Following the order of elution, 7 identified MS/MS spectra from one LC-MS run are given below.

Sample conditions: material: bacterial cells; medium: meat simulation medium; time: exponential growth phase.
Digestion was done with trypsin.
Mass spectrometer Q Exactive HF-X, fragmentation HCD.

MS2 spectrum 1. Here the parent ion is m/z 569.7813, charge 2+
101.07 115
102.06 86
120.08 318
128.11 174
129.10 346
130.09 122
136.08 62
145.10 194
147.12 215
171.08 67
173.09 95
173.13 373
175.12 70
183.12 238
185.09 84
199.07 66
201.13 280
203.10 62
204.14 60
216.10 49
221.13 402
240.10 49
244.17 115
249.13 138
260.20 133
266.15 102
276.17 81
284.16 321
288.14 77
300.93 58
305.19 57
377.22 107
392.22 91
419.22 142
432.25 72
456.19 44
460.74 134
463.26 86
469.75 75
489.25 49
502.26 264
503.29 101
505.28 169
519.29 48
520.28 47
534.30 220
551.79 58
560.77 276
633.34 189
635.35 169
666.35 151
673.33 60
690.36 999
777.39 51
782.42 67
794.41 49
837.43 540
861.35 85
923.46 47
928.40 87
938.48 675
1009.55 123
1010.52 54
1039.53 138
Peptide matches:
1. QSEQYNELK [0.99]
Formula: C48H75N13O19; Mass error: +15.6 ppm; Bonds covered: 6 of 8; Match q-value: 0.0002; Protein match: UPF0342 protein BTBSAS_90085 (yheA, A0A1D2L2L8); Observed mass: 1137.548 Da
Fragment assignments:
* 129.10 = y1-H2O
* 560.77 = precursor-H2O(2+)
* 147.12 = y1
* 666.35 = y5
* 260.20 = y2
* 130.09 = y1-NH3
* 101.07 = a1
* 503.29 = y4
* 102.06 = imm(E)
* 861.35 = b7-H2O
* 199.07 = b2-NH3
* 136.08 = imm(Y)
* 777.39 = y6-NH3
* 794.41 = y6
* 216.10 = b2
* 923.46 = y7
Apparently also in the isolation window: TATMHGNTNFTAASTGK (3+), giving b2 173.09, y2 204.14, y3 305.19, y4 392.22, y5 463.26, y6 534.30, y7 635.35, y8 782.42, b9 928.40

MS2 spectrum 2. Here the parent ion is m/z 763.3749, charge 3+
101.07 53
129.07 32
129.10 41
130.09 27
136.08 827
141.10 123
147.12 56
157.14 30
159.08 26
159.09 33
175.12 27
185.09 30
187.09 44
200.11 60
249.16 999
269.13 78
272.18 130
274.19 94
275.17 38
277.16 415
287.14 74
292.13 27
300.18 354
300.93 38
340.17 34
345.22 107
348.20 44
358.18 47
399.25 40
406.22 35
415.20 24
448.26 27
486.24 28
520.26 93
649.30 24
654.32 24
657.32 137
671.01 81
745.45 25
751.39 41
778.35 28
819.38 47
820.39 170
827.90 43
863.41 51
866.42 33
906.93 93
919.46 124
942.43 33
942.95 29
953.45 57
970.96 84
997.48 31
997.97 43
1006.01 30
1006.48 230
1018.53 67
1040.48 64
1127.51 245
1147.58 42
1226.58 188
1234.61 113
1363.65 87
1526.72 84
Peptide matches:
1. YLAGASAQYESEVVYHNMQK [0.99]
Formula: C101H150N26O33S; Mass error: +19.6 ppm; Bonds covered: 17 of 19; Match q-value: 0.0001; Protein match: Fe-S cluster assembly protein SufB (sufB, A0A1D2KL64); Observed mass: 2287.103 Da
Fragment assignments:
* 249.16 = a2
* 136.08 = imm(Y)
* 277.16 = b2
* 1006.48 = y18(2+)
* 820.39 = y6
* 657.32 = y5
* 919.46 = y7
* 1234.61 = y10
* 906.93 = y15(2+)
* 520.26 = y4
* 1363.65 = y11
* 1526.72 = y12
* 970.96 = y17(2+)
* 269.13 = SAQ-H2O internal
* 287.14 = SAQ internal
* 1018.53 = y8
* 200.11 = AQ internal
* 147.12 = y1
* 101.07 = imm(Q)
* 863.41 = y14(2+)
* 819.38 = y13-NH3(2+)
* 358.18 = ASAQ internal
* 348.20 = b3
* 997.97 = y18-NH3(2+)
* 827.90 = y13(2+)
* 1147.58 = y9
* 129.10 = y1-H2O
* 275.17 = y2
* 406.22 = y3
* 129.07 = AG internal
* 997.48 = y18-H2O(2+)
* 292.13 = QY internal
* 130.09 = y1-NH3
* 159.08 = AS internal
Apparently also in the isolation window: LWVSSSDYQADVR (2+), giving y1 175.12, y2 274.19, b2 300.18, b3 399.25, y6 751.39, y7 866.42, y8 953.45, y9 1040.48, y10 1127.51, y11 1226.58

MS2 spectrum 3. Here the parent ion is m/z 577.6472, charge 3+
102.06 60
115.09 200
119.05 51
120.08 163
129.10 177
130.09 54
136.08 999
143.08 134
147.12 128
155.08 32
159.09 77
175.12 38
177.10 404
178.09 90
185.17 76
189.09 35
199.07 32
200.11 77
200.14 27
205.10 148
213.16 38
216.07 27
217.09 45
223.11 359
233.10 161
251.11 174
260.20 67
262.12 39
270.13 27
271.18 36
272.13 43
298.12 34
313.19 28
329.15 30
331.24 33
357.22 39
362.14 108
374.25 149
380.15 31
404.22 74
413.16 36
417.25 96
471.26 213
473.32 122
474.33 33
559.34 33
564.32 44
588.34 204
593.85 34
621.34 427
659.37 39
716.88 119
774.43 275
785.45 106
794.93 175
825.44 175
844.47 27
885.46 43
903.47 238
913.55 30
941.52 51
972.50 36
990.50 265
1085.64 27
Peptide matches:
1. AAGVDMTTAKPIEDALK [0.99]
Formula: C74H127N19O26S; Mass error: +16.0 ppm; Bonds covered: 11 of 16; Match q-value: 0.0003; Protein match: Oligopeptidase F (pepF, A0A1D2KUE0); Observed mass: 1729.920 Da
Fragment assignments:
* 115.09 = a2
* 129.10 = y1-H2O
* 794.93 = y15(2+)
* 143.08 = b2
* 147.12 = y1
* 716.88 = y13(2+)
* 785.45 = y7
* 200.11 = b3
* 260.20 = y2
* 102.06 = imm(E)
* 130.09 = y1-NH3
* 659.37 = y12(2+)
* 593.85 = y11(2+)
* 331.24 = y3
* 913.55 = y8
* 1085.64 = y10
Apparently also in the isolation window: YSEWDVNLK (2+), giving b2 251.11, y3 374.25, b3 380.15, y4 473.32, y5 588.34, y6 774.43, y7 903.47, y8 990.50

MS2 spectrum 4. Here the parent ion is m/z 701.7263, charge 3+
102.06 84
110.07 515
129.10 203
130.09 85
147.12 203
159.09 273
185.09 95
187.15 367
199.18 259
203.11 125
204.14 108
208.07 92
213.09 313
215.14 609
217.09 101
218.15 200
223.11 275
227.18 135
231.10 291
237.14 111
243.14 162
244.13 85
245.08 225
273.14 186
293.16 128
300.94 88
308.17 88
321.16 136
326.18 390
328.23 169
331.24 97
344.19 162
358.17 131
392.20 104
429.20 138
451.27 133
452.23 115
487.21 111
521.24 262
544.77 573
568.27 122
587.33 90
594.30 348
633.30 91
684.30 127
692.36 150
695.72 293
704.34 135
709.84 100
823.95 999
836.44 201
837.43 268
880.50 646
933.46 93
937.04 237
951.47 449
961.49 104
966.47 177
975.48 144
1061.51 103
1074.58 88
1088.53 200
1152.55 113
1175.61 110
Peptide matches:
1. ETIIGYRPKEELDEVIAK [0.90]
Formula: C94H155N23O31; Mass error: +14.8 ppm; Bonds covered: 8 of 17; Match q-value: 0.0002; Protein match: Thioredoxin (trxA, A0A1D2K295); Observed mass: 2102.157 Da
Fragment assignments:
* 823.95 = y14(2+)
* 880.50 = y15(2+)
* 326.18 = b3-H2O
* 213.09 = b2-H2O
* 695.72 = precursor-H2O(3+)
* 231.10 = b2
* 837.43 = b14(2+)
* 937.04 = y16(2+)
* 147.12 = y1
* 129.10 = y1-H2O
* 218.15 = y2
* 328.23 = TII internal
* 344.19 = b3
* 358.17 = ELD internal
* 203.11 = a2
* 487.21 = EELD internal
* 331.24 = y3
* 587.33 = y10(2+)
* 130.09 = y1-NH3
* 102.06 = a1

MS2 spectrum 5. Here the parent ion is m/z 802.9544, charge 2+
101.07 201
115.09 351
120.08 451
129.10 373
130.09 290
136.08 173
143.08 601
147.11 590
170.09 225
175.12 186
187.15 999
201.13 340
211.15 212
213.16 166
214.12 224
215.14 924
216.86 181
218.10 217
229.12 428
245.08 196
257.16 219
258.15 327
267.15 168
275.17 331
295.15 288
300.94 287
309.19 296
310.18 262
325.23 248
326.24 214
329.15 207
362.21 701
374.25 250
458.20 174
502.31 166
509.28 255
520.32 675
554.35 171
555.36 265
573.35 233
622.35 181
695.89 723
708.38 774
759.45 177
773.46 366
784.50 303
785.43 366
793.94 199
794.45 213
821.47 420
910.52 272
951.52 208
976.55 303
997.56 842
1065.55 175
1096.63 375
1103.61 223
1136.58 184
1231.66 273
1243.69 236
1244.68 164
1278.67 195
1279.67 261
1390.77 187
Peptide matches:
1. TIFFVSHSLAQVQK [0.99]
Formula: C75H117N19O20; Mass error: +13.7 ppm; Bonds covered: 11 of 13; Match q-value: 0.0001; Protein match: Teichoic acid ABC transporter ATP-binding protein (CNY62_01045, A0A1D2LZJ6); Observed mass: 1603.894 Da
Fragment assignments:
* 187.15 = a2
* 215.14 = b2
* 997.56 = y9
* 695.89 = y12(2+)
* 362.21 = b3
* 147.11 = y1
* 120.08 = imm(F)
* 1096.63 = y10
* 129.10 = y1-H2O
* 773.46 = y7
* 201.13 = SL internal
* 275.17 = y2
* 258.15 = y2-NH3
* 130.09 = y1-NH3
* 295.15 = FF internal
* 1231.66 = b11
* 910.52 = y8
* 509.28 = b4
* 374.25 = y3
* 1243.69 = y11
* 573.35 = y5
* 1103.61 = b10
* 257.16 = y2-H2O
* 794.45 = precursor-NH3(2+)
* 101.07 = imm(Q)
* 793.94 = precursor-H2O(2+)
* 1390.77 = y12
* 622.35 = y11(2+)
* 267.15 = FF-CO internal
* 502.31 = y4

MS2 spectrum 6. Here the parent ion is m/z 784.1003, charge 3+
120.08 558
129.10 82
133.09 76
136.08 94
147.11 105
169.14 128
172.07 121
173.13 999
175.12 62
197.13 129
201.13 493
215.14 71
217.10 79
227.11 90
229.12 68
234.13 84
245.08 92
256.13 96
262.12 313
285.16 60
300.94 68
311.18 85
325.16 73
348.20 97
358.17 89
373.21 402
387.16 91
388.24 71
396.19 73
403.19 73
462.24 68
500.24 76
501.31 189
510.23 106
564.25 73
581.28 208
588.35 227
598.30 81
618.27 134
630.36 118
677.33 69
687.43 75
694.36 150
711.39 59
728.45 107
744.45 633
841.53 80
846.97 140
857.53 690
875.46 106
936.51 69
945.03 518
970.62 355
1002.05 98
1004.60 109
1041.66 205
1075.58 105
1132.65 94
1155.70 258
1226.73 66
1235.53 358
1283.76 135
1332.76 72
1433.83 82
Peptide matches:
1. SIFNPVMQTSLQYLNIKPEK [0.99]
Formula: C107H172N26O31S; Mass error: +16.5 ppm; Bonds covered: 13 of 19; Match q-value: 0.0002; Protein match: Penicillin-binding protein (BTBSAS_30099, A0A1D2KPS3); Observed mass: 2349.279 Da
Fragment assignments:
* 173.13 = a2
* 120.08 = imm(F)
* 945.03 = y16(2+)
* 201.13 = b2
* 373.21 = y3
* 501.31 = y4
* 846.97 = y14(2+)
* 1004.60 = y8
* 728.45 = y6
* 1075.58 = y18(2+)
* 147.11 = y1
* 1002.05 = y17(2+)
* 348.20 = b3
* 136.08 = imm(Y)
* 1132.65 = y9
* 311.18 = NPV internal
* 129.10 = y1-H2O
* 1433.83 = y12
* 841.53 = y7
* 1332.76 = y11
* 936.51 = y16-NH3(2+)
* 462.24 = b4
Apparently also in the isolation window: GNLGANAILGVSIAAAR (2+), giving b2 172.07, y1 175.12, b3 285.16, y4 388.24, y6 588.35, b7 598.30, y7 687.43, y8 744.45, y9 857.53, y10 970.62, y11 1041.66, y12 1155.70, y13 1226.73, y14 1283.76

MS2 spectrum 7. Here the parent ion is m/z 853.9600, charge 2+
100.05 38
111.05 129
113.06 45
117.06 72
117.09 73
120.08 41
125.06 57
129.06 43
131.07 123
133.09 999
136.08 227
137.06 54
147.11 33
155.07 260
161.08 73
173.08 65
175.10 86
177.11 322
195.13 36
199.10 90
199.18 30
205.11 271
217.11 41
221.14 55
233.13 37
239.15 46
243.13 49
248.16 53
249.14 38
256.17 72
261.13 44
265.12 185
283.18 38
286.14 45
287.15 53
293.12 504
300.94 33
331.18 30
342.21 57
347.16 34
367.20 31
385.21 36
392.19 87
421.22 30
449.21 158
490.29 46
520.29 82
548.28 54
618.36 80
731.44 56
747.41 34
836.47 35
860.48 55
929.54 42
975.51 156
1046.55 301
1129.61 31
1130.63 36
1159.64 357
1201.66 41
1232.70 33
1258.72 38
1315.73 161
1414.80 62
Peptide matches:
1. YEVGVLADEIQELTK [0.99]
Formula: C76H123N17O27; Mass error: +16.4 ppm; Bonds covered: 12 of 14; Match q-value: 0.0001; Protein match: Chromosome partition protein Smc (smc, A0A2X0QQ28); Observed mass: 1705.905 Da
Fragment assignments:
* 293.12 = b2
* 1159.64 = y10
* 1046.55 = y9
* 136.08 = imm(Y)
* 265.12 = a2
* 1315.73 = y12
* 449.21 = b4
* 975.51 = y8
* 392.19 = b3
* 520.29 = a5
* 618.36 = y5
* 256.17 = VGV internal
* 1414.80 = y13
* 731.44 = y6
* 860.48 = y7
* 548.28 = b5
* 248.16 = y2
* 490.29 = y4
* 286.14 = EVG internal
* 1258.72 = y11
* 385.21 = EVGV internal
* 147.11 = y1
* 421.22 = a4